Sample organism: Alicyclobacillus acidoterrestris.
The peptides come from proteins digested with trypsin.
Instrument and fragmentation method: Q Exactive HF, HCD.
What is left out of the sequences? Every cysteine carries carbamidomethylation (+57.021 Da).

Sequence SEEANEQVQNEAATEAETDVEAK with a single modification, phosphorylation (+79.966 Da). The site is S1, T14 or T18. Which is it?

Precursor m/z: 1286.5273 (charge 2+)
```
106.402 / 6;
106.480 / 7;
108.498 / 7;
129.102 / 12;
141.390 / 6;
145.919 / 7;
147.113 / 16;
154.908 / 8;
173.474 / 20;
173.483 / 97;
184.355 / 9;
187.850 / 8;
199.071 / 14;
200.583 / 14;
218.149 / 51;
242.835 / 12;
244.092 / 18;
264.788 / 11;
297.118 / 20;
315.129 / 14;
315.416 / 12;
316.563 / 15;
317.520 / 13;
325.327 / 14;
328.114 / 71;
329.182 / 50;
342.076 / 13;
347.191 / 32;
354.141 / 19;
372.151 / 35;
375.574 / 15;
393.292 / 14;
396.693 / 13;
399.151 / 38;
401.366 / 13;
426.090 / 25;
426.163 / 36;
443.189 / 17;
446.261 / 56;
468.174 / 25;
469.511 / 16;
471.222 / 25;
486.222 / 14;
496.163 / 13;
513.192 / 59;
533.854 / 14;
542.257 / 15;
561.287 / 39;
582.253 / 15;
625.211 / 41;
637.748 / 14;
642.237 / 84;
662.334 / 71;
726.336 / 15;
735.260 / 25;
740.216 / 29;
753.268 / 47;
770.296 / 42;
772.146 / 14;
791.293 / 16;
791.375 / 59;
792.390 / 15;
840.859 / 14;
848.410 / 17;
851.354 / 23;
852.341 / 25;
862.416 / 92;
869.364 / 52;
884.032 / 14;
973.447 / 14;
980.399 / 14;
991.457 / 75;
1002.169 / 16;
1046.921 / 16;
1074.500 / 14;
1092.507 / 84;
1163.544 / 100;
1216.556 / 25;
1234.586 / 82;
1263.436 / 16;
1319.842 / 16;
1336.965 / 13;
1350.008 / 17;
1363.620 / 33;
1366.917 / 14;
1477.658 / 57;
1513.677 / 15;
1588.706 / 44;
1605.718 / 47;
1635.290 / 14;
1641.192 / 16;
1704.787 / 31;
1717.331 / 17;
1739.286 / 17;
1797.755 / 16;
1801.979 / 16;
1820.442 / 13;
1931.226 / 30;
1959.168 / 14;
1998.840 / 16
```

The site turns out to be S1: S(+79.97)EEANEQVQNEAATEAETDVEAK. The site that agrees with y10 at 1092.507, y11 at 1163.544 and y12 at 1234.586 is S1 and not T14. A fit to y8 at 862.416, y10 at 1092.507 and y11 at 1163.544 is obtained with S1 and not with T18.

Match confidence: 99%
Ions assigned:
y1: 147.113
y2: 218.149
y3: 347.191
y4: 446.261
y5: 561.287
y6: 662.334
y7: 791.375
y8: 862.416
y9: 991.457
y10: 1092.507
y11: 1163.544
y12: 1234.586
y13: 1363.620
y14: 1477.658
y15: 1605.718
y16: 1704.787
b3: 426.090
b6: 740.216
y1-H2O: 129.102
y3-H2O: 329.182
y9-H2O: 973.447
y10-H2O: 1074.500
y12-H2O: 1216.556
y15-NH3: 1588.706
b2-H3PO4: 199.071
b3-H3PO4: 328.114
b4-H3PO4: 399.151
b5-H3PO4: 513.192
b6-H3PO4: 642.237
b7-H3PO4: 770.296
b8-H3PO4: 869.364
internal-NE: 244.092
internal-EAN-H2O: 297.118
internal-EAN: 315.129
internal-NEQ-H2O: 354.141
internal-NEQ: 372.151
internal-ANEQ: 443.189
internal-NEQV: 471.222